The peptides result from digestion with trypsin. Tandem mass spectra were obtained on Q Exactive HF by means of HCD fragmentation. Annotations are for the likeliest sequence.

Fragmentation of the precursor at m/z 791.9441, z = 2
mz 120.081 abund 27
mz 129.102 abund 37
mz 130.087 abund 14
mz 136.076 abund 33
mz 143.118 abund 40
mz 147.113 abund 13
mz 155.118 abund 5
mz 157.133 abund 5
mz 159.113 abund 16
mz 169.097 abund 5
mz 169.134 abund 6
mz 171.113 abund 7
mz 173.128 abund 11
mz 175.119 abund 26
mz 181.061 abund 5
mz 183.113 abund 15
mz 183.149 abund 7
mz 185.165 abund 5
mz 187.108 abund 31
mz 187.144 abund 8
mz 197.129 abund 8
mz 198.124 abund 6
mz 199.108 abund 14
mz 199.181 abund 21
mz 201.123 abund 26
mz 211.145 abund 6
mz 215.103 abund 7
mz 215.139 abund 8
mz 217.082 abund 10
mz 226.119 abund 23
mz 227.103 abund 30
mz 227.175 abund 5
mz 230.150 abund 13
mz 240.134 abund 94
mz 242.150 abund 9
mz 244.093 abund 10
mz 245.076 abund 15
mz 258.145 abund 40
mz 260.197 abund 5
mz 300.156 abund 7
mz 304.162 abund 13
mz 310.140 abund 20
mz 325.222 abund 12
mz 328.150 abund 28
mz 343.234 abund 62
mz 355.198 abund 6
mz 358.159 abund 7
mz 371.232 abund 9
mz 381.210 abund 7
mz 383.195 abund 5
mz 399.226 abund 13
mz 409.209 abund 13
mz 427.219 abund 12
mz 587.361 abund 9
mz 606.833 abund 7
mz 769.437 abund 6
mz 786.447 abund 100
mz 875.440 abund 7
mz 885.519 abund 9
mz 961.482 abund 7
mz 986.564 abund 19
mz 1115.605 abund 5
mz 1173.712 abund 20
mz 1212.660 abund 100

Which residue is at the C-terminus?
R (arginine).

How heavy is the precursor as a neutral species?
1581.874 Da, i.e. (m/z − 1.00728) × 2.

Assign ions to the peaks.
internal GI-CO at 143.118, internal VP-CO at 169.134, internal GI at 171.113, a2 at 173.128, y1 at 175.119, b2-H2O at 183.113, internal IP-CO at 183.149, internal VP at 197.129, internal PE-CO at 199.108, b2 at 201.123, internal IP at 211.145, internal PE at 227.103, a3 at 230.150, b3-H2O at 240.134, b3 at 258.145, internal PET-H2O at 310.140, internal PET at 328.150, a4 at 343.234, internal SGIP at 355.198, b4 at 371.232, internal PLST at 399.226, internal PETV at 427.219, y11^2 at 606.833, y7 at 786.447, y8 at 885.519, y9 at 986.564, y10 at 1115.605, y11 at 1212.660

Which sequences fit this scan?
  LSGIPETVPLSTVNR, probability 0.99